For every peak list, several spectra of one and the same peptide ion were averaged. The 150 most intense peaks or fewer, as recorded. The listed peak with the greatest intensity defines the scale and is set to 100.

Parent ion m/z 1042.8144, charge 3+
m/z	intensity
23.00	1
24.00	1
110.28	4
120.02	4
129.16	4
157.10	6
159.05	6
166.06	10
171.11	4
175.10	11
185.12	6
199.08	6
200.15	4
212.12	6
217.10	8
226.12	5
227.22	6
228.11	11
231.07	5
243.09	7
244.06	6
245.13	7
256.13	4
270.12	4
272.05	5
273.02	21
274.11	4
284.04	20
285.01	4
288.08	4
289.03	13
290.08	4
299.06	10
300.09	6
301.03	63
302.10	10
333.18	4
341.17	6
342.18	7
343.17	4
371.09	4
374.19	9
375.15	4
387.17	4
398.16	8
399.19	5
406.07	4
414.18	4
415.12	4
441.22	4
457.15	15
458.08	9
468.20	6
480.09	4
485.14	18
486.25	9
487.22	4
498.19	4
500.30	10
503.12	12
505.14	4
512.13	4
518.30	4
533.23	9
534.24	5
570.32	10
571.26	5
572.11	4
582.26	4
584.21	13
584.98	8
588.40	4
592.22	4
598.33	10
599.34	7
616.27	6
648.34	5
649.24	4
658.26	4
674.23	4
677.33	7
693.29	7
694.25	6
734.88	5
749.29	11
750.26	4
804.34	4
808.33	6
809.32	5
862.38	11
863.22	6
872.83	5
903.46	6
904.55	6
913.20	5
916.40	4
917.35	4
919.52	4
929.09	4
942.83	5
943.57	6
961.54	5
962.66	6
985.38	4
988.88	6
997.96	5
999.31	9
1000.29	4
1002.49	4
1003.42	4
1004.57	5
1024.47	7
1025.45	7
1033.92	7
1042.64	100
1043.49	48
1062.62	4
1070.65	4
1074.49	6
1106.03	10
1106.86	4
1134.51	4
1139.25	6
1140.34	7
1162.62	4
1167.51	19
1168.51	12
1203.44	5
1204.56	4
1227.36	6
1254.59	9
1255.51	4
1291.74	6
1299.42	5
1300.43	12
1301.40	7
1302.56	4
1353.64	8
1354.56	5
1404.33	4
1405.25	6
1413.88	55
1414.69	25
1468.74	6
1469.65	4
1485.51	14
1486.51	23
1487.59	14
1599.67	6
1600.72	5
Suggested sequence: YHPFEEISEAVQLDDGEPAHLTDAESAR - secure, 99%
Elemental formula: C135H200N36O50
Calculated mass: 3125.4214 Da
Explained intensity: 32%
Cleavages seen: 20 of 27
Order taken from the database: Y1-H2, Q12-D14, G16-E17, P18-A19, A24-E25, S26-A27
Assignments: 301.03 b2, 1413.88 y26^2+, 273.02 a2 or b4^2+, 1167.51 y11, 584.21 y11^2+, 1168.51 y11 iso1, 228.11 y2-H2O, 749.29 y7, 175.10 y1, 862.38 y8, 1106.03 y21^2+, 500.30 y9^2+, 999.31 y9, 533.23 y5, 1353.64 y13, 398.16 b3, 677.33 y13^2+, 863.22 y8 iso1, 962.66 y18^2+, 1227.36 y23^2+, 1291.74 y24^2+, 157.10 y1-H2O, 734.88 y14^2+, 1203.44 b10, 913.20 y17^2+, 648.34 y6, 1354.56 y13 iso1, 997.96 y19^2+, 120.02 imm F, 1204.56 b10 iso1, 674.23 b5, 916.40 b7, 1000.29 y9 iso1, 1162.62 y22^2+, 1003.42 b8, 750.26 y7 iso1, 985.38 b8-H2O, 333.18 y3, 1062.62 y20^2+

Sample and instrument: Derived from Zea mays. Which fragmentation method? HCD. Low-resolution MS/MS; allow 0.5 m/z on fragment masses.